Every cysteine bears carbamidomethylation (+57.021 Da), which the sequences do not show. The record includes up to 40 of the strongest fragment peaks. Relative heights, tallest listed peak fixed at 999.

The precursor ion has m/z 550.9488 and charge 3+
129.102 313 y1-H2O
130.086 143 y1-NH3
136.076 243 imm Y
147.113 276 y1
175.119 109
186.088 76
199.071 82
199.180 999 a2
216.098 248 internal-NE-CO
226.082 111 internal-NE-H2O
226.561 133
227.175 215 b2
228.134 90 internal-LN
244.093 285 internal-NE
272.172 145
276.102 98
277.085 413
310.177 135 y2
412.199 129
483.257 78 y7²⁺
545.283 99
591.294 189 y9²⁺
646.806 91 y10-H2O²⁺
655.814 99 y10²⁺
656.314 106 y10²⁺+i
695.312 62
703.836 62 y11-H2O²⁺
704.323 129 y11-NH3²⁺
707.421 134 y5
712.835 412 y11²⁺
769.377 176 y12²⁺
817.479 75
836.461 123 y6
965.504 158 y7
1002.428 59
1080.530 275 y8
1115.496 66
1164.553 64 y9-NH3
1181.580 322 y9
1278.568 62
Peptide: LLNETDEEQRLYK
Confidence: firm
Chemical formula: C71H115N19O26 | Monoisotopic mass: 1649.8261 Da | Precursor mass error: -0.9 ppm | Matched intensity: 77% | Source protein: Uncharacterized protein (Ferpe_1340, H9UD24) | Species: Fervidobacterium pennivorans | Precursor neutral mass: 1649.825 Da | Order not shown by the fragments: Q9-L11

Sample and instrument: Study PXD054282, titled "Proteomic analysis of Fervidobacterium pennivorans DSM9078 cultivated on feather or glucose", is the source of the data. The sample was taken from Fervidobacterium pennivorans DSM 9078. The sample: strain: DSM 9078; genome: CP003260. Digestion: trypsin. The spectra were recorded on Orbitrap Exploris 480.